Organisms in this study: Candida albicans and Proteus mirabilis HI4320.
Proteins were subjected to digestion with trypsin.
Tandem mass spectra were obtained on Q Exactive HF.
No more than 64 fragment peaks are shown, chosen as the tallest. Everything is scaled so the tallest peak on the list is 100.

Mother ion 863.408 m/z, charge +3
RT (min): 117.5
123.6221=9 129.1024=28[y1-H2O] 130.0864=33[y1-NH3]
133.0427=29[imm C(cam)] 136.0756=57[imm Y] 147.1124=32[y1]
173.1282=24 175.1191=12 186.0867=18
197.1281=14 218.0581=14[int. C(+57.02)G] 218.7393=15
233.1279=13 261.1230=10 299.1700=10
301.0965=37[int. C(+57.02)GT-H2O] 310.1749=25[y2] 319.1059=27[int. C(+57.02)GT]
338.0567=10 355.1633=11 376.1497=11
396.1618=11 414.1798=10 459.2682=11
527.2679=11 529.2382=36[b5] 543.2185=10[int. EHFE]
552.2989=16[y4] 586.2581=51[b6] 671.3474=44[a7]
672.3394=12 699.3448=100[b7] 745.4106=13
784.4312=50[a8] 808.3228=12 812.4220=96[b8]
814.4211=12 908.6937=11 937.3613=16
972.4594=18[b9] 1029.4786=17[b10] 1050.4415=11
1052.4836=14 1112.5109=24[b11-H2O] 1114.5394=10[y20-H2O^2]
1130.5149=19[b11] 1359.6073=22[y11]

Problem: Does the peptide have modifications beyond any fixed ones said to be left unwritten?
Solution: Yes, the peptide is modified: carbamidomethylation on C9.

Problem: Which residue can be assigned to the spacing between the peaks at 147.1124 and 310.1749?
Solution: Gap 163.0625: tyrosine (Y), residue mass 163.0633.

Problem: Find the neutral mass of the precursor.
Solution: That works out to 2587.202 Da: (m/z − 1.00728) × 3.

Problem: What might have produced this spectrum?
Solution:
- RGEADGLIC(+57.02)GTVGSYSEHFEIYK 99%

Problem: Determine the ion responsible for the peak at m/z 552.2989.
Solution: The annotation at m/z 552.2989 is y4, which stands for the last 4 residues (EIYK), charge 1+.

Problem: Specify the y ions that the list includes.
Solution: y1, y2, y4 and y11.

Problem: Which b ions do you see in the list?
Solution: b5, b6, b7, b8, b9, b10 and b11.